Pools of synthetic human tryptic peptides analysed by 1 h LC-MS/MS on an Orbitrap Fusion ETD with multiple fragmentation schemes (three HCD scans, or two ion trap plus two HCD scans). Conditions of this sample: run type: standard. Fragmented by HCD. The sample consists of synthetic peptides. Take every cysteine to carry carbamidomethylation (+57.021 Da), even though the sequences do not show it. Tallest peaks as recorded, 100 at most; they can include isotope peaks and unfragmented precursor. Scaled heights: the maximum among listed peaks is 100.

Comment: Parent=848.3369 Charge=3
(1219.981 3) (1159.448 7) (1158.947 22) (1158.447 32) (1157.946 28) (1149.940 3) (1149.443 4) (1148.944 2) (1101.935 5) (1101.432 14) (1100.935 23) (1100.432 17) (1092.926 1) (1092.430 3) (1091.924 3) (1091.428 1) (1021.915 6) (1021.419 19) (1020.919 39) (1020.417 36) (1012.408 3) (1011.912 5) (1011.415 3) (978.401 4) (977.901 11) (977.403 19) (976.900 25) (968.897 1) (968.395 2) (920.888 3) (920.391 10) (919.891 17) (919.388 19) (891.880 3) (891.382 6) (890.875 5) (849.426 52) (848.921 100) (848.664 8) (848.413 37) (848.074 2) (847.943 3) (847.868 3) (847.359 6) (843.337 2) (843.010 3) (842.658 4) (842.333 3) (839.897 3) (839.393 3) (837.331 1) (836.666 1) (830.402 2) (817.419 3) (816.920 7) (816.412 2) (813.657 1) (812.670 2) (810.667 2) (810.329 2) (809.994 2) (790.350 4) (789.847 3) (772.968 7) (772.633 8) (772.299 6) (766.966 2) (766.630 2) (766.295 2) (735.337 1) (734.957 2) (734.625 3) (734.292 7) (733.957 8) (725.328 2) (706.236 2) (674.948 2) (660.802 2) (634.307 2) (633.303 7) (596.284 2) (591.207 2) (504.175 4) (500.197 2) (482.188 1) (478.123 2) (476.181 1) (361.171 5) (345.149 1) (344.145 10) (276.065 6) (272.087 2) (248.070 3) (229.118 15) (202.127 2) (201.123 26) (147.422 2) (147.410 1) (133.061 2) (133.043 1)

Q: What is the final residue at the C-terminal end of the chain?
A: Lysine, K.

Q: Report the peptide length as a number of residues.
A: The peptide is 21 residues long.

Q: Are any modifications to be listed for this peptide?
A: No modification to report.

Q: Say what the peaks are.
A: y5 633.303; y9 2+ 596.284; y10 2+ +E 660.802; y11 2+ +E 725.328; y12 2+ +E 789.847; y14 2+ +SD 890.875; y15 2+ +G 919.388; y16 2+ +D 976.900; y17 2+ +S 1020.417; y18 2+ +C 1100.432; y18 3+ 733.957; y19 2+ +D 1157.946; y19 3+ 772.299; y20 3+ +L 809.994; b2 +DL 229.118; b3 +D 344.145; b4 +C 504.175; b5 +S 591.207; b6 +D 706.236; y16-NH3 2+ 968.395; y17-H2O 2+ 1011.415; y17-NH3 2+ 1011.912; y18-H2O 2+ 1091.428; y18-NH3 2+ 1091.924; y19-H2O 2+ 1148.944; y19-NH3 2+ 1149.443; a2 201.123; a4 476.181; precursor-H2O 3+ 842.333; internal-CS 248.070; internal-DC 276.065; internal-DCSD 478.123; imm C(cam) 133.043; a2 13C 202.127; b3 13C 345.149; y5 13C 634.307; y18 3+ 13C 734.292; y18 3+ 13C2 734.625; y18 3+ 13C3 734.957; y19 3+ 13C 772.633; y19 3+ 13C2 772.968; y12 2+ 13C 790.350; y20 3+ 13C 810.329; y20 3+ 13C2 810.667; y14 2+ 13C 891.382; y14 2+ 13C2 891.880; y15 2+ 13C 919.891; y15 2+ 13C2 920.391; y15 2+ 13C3 920.888; y16-NH3 2+ 13C 968.897; y16 2+ 13C 977.403; y16 2+ 13C2 977.901; y16 2+ 13C3 978.401; y17-NH3 2+ 13C 1012.408; y17 2+ 13C 1020.919; y17 2+ 13C2 1021.419; y17 2+ 13C3 1021.915; y18-NH3 2+ 13C 1092.430; y18-NH3 2+ 13C2 1092.926; y18 2+ 13C 1100.935; y18 2+ 13C2 1101.432; y18 2+ 13C3 1101.935; y19-NH3 2+ 13C 1149.940; y19 2+ 13C 1158.447; y19 2+ 13C2 1158.947; y19 2+ 13C3 1159.448

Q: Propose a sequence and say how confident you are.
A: DLDCSDGSDEEECRIEPCTQK
Chance of being right: 0.99
Alternatives: -